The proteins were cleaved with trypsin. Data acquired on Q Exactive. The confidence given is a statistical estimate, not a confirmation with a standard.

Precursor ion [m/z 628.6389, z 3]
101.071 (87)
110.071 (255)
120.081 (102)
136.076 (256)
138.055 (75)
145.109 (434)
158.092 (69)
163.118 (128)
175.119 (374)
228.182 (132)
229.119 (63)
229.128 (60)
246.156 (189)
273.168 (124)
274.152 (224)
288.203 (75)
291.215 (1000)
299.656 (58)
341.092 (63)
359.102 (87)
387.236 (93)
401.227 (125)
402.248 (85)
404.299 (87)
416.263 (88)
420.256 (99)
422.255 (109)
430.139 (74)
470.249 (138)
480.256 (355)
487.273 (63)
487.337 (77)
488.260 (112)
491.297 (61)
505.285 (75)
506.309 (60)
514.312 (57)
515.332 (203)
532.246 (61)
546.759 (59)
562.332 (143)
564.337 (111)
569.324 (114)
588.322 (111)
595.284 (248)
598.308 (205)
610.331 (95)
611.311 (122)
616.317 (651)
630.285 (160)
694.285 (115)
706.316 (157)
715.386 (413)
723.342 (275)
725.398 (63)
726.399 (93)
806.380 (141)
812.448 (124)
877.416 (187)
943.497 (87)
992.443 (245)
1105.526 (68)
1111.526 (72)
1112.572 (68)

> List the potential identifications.
(+144.10)-QQSQVLDAM(+15.99)QDSFAR [0.99]

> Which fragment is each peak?
101.071 imm Q
120.081 imm F
145.109 tag ion
158.092 y1-NH3
175.119 y1
229.128 y2-NH3
246.156 y2
273.168 b1
401.227 b2
470.249 b3-H2O
480.256 y4
488.260 b3
588.322 a4
595.284 y5
598.308 b4-H2O
616.317 b4
706.316 y6-NH3
715.386 b5
723.342 y6
806.380 y14++
877.416 y8-CH4SO
943.497 b7
992.443 y9-CH4SO
1105.526 y10-CH4SO

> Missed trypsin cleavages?
It has none.